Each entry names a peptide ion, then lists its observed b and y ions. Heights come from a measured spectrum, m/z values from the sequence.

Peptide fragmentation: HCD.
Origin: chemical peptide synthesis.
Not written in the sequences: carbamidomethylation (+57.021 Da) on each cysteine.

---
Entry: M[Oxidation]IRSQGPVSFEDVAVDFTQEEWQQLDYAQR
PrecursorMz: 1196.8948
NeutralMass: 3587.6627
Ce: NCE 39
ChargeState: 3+
data:
- [175.119, 32, "y1"]
- [261.127, 2, "b2"]
- [303.178, 20, "y2"]
- [374.215, 35, "y3"]
- [393.700, 3, "b7^2"]
- [417.228, 6, "b3"]
- [443.234, 7, "b8^2"]
- [486.750, 11, "b9^2"]
- [504.260, 3, "b4"]
- [537.278, 100, "y4"]
- [624.806, 3, "b11^2"]
- [632.318, 14, "b5"]
- [652.305, 35, "y5"]
- [682.319, 13, "b12^2"]
- [689.340, 17, "b6"]
- [731.853, 3, "b13^2"]
- [765.389, 24, "y6"]
- [767.372, 2, "b14^2"]
- [786.393, 2, "b7"]
- [885.461, 42, "b8"]
- [893.448, 26, "y7"]
- [972.493, 17, "b9"]
- [1021.506, 24, "y8"]
- [1119.562, 5, "b10"]
- [1207.585, 29, "y9"]
- [1248.604, 4, "b11"]
- [1336.628, 17, "y10"]
- [1363.631, 21, "b12"]
- [1462.699, 4, "b13"]
- [1465.671, 15, "y11"]
- [1533.737, 4, "b14"]
- [1593.729, 6, "y12"]
- [1632.805, 2, "b15"]
- [1694.777, 5, "y13"]
- [1747.832, 3, "b16"]
- [1841.845, 3, "y14"]
- [1956.872, 5, "y15"]

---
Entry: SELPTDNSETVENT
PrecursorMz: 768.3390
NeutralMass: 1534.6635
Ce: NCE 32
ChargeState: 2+
data:
- [120.066, 5, "y1"]
- [217.082, 100, "b2"]
- [234.108, 14, "y2"]
- [330.166, 12, "b3"]
- [363.151, 4, "y3"]
- [844.368, 9, "b8"]
- [973.411, 8, "b9"]
- [1074.459, 4, "b10"]
- [1206.512, 3, "y11"]

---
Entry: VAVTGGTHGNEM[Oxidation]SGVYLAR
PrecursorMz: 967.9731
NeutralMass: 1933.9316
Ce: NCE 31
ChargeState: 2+
data:
- [171.113, 96, "b2"]
- [175.119, 99, "y1"]
- [246.156, 37, "y2"]
- [270.181, 37, "b3"]
- [359.240, 29, "y3"]
- [371.229, 28, "b4"]
- [522.303, 63, "y4"]
- [675.317, 100, "y12^2"]
- [678.393, 37, "y6"]
- [723.378, 70, "b8"]
- [725.841, 39, "y13^2"]
- [765.425, 31, "y7"]
- [782.862, 42, "y15^2"]
- [833.386, 89, "y16^2"]
- [882.920, 55, "y17^2"]
- [894.443, 28, "b10"]
- [912.461, 48, "y8"]
- [918.439, 32, "y18^2"]
- [1041.503, 30, "y9"]
- [1212.568, 92, "y11"]
- [1349.627, 61, "y12"]
- [1413.643, 21, "b15"]
- [1665.765, 38, "y16"]

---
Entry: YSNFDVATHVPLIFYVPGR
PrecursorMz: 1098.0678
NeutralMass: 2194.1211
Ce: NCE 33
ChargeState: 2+
data:
- [175.119, 5, "y1"]
- [232.140, 1, "y2"]
- [251.103, 3, "b2"]
- [329.193, 30, "y3"]
- [365.146, 5, "b3"]
- [428.262, 6, "y4"]
- [512.214, 2, "b4"]
- [591.325, 6, "y5"]
- [627.241, 10, "b5"]
- [699.898, 1, "y12^2"]
- [726.309, 4, "b6"]
- [738.393, 13, "y6"]
- [784.951, 1, "y14^2"]
- [797.346, 2, "b7"]
- [842.464, 1, "y15^2"]
- [851.477, 4, "y7"]
- [898.394, 2, "b8"]
- [915.999, 1, "y16^2"]
- [964.561, 2, "y8"]
- [973.020, 1, "y17^2"]
- [1035.453, 15, "b9"]
- [1061.614, 100, "y9"]
- [1134.521, 13, "b10"]
- [1160.683, 20, "y10"]
- [1297.742, 19, "y11"]
- [1344.658, 1, "b12"]
- [1398.789, 15, "y12"]
- [1457.742, 1, "b13"]
- [1469.826, 16, "y13"]
- [1568.895, 3, "y14"]
- [1604.811, 1, "b14"]
- [1683.922, 3, "y15"]
- [1767.874, 1, "b15"]
- [1866.943, 1, "b16"]